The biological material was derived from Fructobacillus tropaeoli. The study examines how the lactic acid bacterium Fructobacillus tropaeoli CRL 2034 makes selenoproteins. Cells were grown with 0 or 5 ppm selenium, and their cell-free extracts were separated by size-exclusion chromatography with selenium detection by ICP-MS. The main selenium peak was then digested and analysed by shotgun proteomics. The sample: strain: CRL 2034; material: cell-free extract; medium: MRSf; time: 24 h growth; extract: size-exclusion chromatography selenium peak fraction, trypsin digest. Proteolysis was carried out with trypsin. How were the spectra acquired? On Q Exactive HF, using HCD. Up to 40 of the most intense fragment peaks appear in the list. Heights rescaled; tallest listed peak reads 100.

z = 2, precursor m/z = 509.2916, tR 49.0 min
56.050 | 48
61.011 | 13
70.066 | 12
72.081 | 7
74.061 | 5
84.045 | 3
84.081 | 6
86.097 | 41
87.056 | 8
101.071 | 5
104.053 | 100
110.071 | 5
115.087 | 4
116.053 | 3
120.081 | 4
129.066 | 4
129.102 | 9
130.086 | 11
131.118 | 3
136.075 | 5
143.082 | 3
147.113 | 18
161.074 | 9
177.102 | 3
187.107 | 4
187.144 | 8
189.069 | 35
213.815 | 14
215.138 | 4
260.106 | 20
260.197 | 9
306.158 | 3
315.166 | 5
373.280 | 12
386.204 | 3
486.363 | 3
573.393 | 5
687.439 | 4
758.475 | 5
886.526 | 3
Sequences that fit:
1. MGAANSILIK | 99%
PTMs: none; Monoisotopic mass: 1016.5689 Da; Mass error: -0.2 ppm; Share of listed intensity explained: 69%; Cleavages seen: 9 of 9
Assignments:
56.050 | 48 [unassigned]
61.011 | 13 [unassigned]
70.066 | 12 [unassigned]
72.081 | 7 [unassigned]
74.061 | 5 [unassigned]
84.045 | 3 [unassigned]
84.081 | 6 [imm K-17]
86.097 | 41 [imm L/I]
87.056 | 8 [imm N]
101.071 | 5 [internal-GA-28]
104.053 | 100 [imm M]
110.071 | 5 [unassigned]
115.087 | 4 [internal-AA-28]
116.053 | 3 [unassigned]
120.081 | 4 [unassigned]
129.066 | 4 [internal-GA]
129.102 | 9 [y1-18]
130.086 | 11 [y1-17]
131.118 | 3 [unassigned]
136.075 | 5 [unassigned]
143.082 | 3 [internal-AA]
147.113 | 18 [y1]
161.074 | 9 [a2]
177.102 | 3 [unassigned]
187.107 | 4 [unassigned]
187.144 | 8 [unassigned]
189.069 | 35 [b2]
213.815 | 14 [unassigned]
215.138 | 4 [unassigned]
260.106 | 20 [b3]
260.197 | 9 [y2]
306.158 | 3 [unassigned]
315.166 | 5 [internal-NSI]
373.280 | 12 [y3]
386.204 | 3 [internal-ANSI]
486.363 | 3 [y4]
573.393 | 5 [y5]
687.439 | 4 [y6]
758.475 | 5 [y7]
886.526 | 3 [y9]